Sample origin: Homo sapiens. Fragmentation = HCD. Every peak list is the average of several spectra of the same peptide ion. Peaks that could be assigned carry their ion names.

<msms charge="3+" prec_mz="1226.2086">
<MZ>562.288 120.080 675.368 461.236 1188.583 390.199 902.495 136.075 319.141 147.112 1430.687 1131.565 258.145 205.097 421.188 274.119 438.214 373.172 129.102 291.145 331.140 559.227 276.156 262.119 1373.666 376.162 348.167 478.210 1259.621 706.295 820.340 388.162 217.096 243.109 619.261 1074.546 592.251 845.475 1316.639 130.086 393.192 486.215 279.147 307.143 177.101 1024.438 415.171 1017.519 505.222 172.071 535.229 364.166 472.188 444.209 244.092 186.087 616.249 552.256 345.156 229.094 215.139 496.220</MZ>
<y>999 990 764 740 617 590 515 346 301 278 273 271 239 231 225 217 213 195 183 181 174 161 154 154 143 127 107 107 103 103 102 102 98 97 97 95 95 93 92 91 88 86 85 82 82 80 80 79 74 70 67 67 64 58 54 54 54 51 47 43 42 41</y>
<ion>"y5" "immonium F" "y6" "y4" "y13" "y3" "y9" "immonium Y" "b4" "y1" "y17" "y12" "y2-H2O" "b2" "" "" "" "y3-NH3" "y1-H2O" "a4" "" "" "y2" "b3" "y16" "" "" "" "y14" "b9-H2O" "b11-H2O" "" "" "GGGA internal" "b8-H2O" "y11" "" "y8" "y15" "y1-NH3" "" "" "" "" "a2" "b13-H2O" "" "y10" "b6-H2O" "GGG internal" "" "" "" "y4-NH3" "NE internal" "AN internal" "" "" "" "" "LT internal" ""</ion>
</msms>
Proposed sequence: FGGGFGGGSGGGFGGGYGSGFGGFGGFGGGAGGGDGGILTANEK
Assignment confidence: 90%
PTMs: none | Molecular formula: C162H222N46O54 | Matched intensity: 80% | Cleavages seen: 19 of 43 | Protein match: Keratin, type I cytoskeletal 9 (KRT9, P35527) | Protein positions: 111-154 | Taxon: Homo sapiens